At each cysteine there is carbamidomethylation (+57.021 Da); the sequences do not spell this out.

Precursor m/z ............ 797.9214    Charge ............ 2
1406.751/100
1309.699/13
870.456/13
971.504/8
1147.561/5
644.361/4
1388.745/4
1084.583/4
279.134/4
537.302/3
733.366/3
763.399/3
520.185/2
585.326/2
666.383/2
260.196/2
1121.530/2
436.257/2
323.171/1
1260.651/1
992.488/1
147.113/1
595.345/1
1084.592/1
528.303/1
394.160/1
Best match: STPPQLTPEPTGEIK 0.99
Mods: none
Molecular formula: C70H115N17O25
Mass error: +2.0 ppm
Matched intensity: 83%
Bonds covered: 8 of 14
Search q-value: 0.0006
Measured neutral mass: 1593.828 Da
Cleavage: one end was not made by the enzyme
Fragment annotation:
y1 147.11
y2 260.20
internal-PPQ 323.17
internal-PPQL 436.26
internal-PPQLT 537.30
y6 644.36
y8 870.46
y9 971.50
y10 1084.59
y12 1309.70
y13-H2O 1388.75
y13 1406.75

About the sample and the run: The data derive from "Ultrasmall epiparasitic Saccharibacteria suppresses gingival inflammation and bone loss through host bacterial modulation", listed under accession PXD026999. Sample from Schaalia odontolytica. Cleaved with trypsin. Instrument | Orbitrap Fusion.